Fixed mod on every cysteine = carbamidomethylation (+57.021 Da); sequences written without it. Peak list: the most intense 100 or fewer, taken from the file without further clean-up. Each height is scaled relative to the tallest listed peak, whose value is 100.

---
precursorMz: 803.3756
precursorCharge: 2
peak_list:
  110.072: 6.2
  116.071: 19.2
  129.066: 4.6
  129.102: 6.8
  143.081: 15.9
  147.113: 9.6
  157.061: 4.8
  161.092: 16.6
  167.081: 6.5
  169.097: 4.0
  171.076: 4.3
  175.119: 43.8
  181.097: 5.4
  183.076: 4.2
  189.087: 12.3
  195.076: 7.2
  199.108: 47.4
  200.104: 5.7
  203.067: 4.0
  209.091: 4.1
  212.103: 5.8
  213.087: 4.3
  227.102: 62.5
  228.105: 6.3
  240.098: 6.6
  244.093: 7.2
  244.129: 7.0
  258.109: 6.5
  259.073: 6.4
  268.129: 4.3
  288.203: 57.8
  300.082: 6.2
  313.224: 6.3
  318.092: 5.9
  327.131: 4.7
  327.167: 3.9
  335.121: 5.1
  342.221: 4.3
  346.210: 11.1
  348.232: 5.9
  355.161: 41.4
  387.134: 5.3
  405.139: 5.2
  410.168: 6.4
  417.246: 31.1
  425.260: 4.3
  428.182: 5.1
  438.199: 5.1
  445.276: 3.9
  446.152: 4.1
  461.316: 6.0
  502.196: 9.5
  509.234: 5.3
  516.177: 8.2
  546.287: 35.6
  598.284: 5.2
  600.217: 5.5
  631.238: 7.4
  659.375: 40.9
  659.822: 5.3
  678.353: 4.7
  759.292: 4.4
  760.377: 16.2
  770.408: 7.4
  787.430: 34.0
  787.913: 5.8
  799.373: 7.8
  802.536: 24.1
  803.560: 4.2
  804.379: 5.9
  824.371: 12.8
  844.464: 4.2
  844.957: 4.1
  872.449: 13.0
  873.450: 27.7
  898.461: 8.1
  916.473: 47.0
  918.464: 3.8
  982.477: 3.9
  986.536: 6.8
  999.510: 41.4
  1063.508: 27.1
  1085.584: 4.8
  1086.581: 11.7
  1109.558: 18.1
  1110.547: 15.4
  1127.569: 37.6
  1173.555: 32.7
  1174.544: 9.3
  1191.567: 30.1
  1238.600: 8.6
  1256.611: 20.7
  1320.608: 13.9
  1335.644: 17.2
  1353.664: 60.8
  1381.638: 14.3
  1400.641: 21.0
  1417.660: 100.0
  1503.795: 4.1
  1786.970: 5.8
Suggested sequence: STPEQM[Oxidation]EQLEEIR
Assignment confidence: very high, 99%
Runners-up: -
Modified residues: oxidation on M6; Calculated mass: 1604.7352 Da; Precursor error: +0.9 ppm; Share of listed intensity explained: 65%; Cleavages seen: 11 of 12; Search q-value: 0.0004; Observed mass: 1604.737 Da; Residues whose order the peaks leave open: S1-T2
Explained peaks:
ion	m/z
a2	161.092
b2-H2O	171.076
y1	175.119
internal TP-H2O	181.097
b2	189.087
internal TP	199.108
internal PE-H2O	209.091
internal PE	227.102
internal PE M+1	228.105
internal EQ-H2O	240.098
internal EQ	258.109
b3-H2O	268.129
y2	288.203
internal PEQ	355.161
y3	417.246
internal PEQM[Oxidation]	502.196
y4	546.287
internal PEQM[Oxidation]E	631.238
y5	659.375
internal PEQM[Oxidation]EQ	759.292
y6-NH3	770.408
y6	787.430
y7-H2O	898.461
y7	916.473
y8-CH4SO	999.510
y8	1063.508
y9-CH4SO	1127.569
y9-H2O	1173.555
y9-NH3	1174.544
y9	1191.567
y10-CH4SO	1256.611
y10	1320.608
y11-CH4SO	1353.664
y11-NH3	1400.641
y11	1417.660

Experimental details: Species in the dataset: Spodoptera frugiperda and Trichoplusia ni. Recorded for this sample: strain: Sf21; material: cells; extract: tryptic peptides, high pH reversed-phase prefractionated; method: MaxQuant Andromeda peak list, HCD FTMS. Proteolytic enzyme: trypsin. Peaks come from MaxQuant's processed lists, in which most multiply charged fragments are given as 1+.